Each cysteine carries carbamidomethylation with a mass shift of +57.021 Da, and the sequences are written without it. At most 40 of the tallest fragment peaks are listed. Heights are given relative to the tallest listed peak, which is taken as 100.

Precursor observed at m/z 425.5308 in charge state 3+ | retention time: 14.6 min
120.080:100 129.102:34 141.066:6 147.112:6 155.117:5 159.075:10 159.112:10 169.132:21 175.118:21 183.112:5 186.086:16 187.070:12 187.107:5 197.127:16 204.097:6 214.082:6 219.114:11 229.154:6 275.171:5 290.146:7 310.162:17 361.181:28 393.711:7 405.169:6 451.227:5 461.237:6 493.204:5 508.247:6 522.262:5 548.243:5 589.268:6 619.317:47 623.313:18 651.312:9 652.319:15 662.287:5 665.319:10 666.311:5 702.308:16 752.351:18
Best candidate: EIAHDNSFGER (strong)
Precursor error: +1.4 ppm; Share of listed intensity explained: 31%; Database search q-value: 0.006; Protein: Semaphorin-2A (mab-20, Q95XP4); Species: Caenorhabditis elegans; Measured neutral mass: 1273.571 Da; Residues whose order the peaks leave open: E1-H4, D5-S7, G9-E10
Peaks accounted for:
120.080,immonium F
175.118,y1+
361.181,y3+
451.227,b4+
508.247,y4+
548.243,b5-H2O+
662.287,b6-H2O+

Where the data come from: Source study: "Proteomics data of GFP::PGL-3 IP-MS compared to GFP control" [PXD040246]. The analysed material came from Caenorhabditis elegans. Recorded for this sample: material: embryos; treatment: heat stress (26 °C); extract: GFP-Trap immunoprecipitation. The sample was digested using trypsin. Recorded with HCD fragmentation (instrument: Orbitrap Exploris 480).